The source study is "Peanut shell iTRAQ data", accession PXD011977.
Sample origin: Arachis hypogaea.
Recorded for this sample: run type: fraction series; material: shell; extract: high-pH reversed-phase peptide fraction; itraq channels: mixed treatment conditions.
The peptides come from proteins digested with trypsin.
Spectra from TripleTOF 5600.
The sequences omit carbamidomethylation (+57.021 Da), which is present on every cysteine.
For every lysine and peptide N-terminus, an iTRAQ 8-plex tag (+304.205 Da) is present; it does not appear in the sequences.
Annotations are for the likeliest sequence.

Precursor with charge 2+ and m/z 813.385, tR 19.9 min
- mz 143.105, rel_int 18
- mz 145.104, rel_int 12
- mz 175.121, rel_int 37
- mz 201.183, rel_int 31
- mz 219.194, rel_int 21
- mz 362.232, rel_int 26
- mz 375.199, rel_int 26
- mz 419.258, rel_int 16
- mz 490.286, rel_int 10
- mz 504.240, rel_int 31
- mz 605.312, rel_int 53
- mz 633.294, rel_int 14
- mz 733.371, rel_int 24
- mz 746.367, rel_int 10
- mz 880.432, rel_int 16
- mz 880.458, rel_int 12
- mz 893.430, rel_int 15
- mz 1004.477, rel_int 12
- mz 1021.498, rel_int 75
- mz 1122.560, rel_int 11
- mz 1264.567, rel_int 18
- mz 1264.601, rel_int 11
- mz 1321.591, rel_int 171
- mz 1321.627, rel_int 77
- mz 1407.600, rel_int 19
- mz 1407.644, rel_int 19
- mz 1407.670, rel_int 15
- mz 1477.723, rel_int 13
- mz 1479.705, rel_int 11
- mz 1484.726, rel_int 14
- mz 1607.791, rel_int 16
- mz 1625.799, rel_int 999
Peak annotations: 175.12 y1; 362.23 b1; 375.20 y3; 419.26 b2; 490.29 b3; 504.24 y4; 605.31 b4; 633.29 y5; 733.37 b5; 746.37 y6; 880.46 b6; 893.43 y7; 1004.48 y8-NH3; 1021.50 y8; 1122.56 b8; 1264.57 y11; 1625.80 precursor
Top candidate: GGADQFIEEAER - high, 99%
Mods: only the fixed ones; Formula: C62[13C]7H108N19[15N]O25; Monoisotopic mass: 1624.8000 Da; Matched intensity: 75%; Bond coverage: 10 of 11; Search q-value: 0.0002